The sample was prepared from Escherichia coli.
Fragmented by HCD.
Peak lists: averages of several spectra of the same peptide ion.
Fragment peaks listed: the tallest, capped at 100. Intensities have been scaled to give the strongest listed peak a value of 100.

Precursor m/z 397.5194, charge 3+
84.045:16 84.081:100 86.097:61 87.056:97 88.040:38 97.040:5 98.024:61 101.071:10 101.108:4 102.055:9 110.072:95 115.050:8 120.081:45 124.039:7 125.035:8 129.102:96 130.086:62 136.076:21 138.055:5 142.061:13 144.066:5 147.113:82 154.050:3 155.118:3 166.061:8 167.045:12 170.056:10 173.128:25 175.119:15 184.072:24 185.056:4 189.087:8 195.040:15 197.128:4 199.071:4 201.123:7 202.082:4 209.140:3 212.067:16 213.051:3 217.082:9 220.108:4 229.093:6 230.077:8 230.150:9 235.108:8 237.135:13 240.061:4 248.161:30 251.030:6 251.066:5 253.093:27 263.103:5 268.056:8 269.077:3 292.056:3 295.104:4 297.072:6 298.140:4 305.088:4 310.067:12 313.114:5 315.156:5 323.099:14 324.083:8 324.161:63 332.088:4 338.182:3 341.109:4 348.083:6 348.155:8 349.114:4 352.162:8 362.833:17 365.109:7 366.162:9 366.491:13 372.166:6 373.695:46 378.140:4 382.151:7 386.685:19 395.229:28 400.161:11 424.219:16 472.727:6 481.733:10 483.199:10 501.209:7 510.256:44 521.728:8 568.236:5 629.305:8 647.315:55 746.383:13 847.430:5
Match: NNDTVHDFTK
Match confidence: very strong
Mods: none | Share of listed intensity explained: 67% | Backbone bonds with an ion: 8 of 9 | Order not fixed by the main ion series: none
Assignments:
| m/z | ion |
|---|---|
| 84.08 | Imm-K-17 |
| 87.06 | a1 |
| 88.04 | Imm-D |
| 101.11 | Imm-K |
| 110.07 | Imm-H |
| 120.08 | Imm-F |
| 129.10 | y1-18 |
| 130.09 | y1-17 |
| 147.11 | y1 |
| 173.13 | internal-TV-28 |
| 189.09 | internal-DT-28 |
| 199.07 | internal-DT-18 |
| 201.12 | internal-TV |
| 202.08 | internal-ND-28 |
| 209.14 | internal-VH-28 |
| 212.07 | b2-17 |
| 217.08 | internal-DT |
| 229.09 | b2 |
| 230.08 | internal-ND |
| 230.15 | y2-18 |
| 235.11 | internal-DF-28 |
| 237.14 | internal-VH |
| 248.16 | y2 |
| 253.09 | internal-HD |
| 263.10 | internal-DF |
| 315.16 | y5-18^2 |
| 324.16 | y5^2 |
| 338.18 | internal-TVH |
| 352.16 | internal-VHD |
| 373.70 | y6^2 |
| 395.23 | y3 |
| 400.16 | internal-HDF |
| 424.22 | y7^2 |
| 472.73 | y8-18^2 |
| 481.73 | y8^2 |
| 501.21 | internal-HDFT |
| 510.26 | y4 |
| 629.31 | y5-18 |
| 647.32 | y5 |
| 746.38 | y6 |
| 847.43 | y7 |